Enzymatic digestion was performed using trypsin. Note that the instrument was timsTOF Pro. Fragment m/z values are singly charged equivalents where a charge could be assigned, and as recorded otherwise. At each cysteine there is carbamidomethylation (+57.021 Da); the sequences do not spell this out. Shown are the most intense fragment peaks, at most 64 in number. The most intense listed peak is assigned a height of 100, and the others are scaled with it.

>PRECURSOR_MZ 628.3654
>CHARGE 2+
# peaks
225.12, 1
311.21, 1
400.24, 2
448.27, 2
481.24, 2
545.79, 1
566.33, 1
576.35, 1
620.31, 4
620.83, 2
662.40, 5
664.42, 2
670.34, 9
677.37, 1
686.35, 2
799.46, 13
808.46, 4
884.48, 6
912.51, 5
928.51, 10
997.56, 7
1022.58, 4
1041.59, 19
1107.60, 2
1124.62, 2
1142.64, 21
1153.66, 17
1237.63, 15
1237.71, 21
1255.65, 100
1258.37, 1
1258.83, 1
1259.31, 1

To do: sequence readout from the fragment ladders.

Given a precursor m/z of 628.3654 and a charge of 2+, the neutral mass equals 1254.716 Da.

y ladder from the C-terminus, baseline water + proton = 19.018:
y? 448.27: +429.25 = residues not identified by this step
y? 662.40: +214.13 = a gap that could be L/I + T
y? 799.46: +137.06 = H
y? 928.51: +129.05 = E
y? 1041.59: +113.08 = L/I
y? 1142.64: +101.05 = T
Gap from the last y ion to MH+: 113.08 = L/I

b ladder as read from the N-terminus, with a proton (1.007) as the base:
b? 808.46: +807.45 = residues not identified by this step
b? 1022.58: +214.12 = a gap that could be L/I + T
Last b ion to MH+ minus water: 215.13 = a gap that could be K + S

What the steps support is LTLEH[214.13][214.12][215.13]; they leave the rest open. Mass does not tell L from I, so L stands for either.

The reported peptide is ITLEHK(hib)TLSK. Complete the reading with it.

K(hib) accounts for the 214.13 gap (calc. 214.132).
TL accounts for the 214.12 gap (calc. 214.132).
SK accounts for the 215.13 gap (calc. 215.127).
Its calculated mass is 1254.718 Da, and the precursor gives 1254.716.

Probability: 0.90
Fragment ions: 400.24 = y6 2+ | 448.27 = y4 | 481.24 = int. EHK(hib) | 566.33 = int. HK(hib)TL | 662.40 = y5 | 799.46 = y6 | 808.46 = b6 | 928.51 = y7 | 1022.58 = b8 | 1041.59 = y8 | 1124.62 = y9-H2O | 1142.64 = y9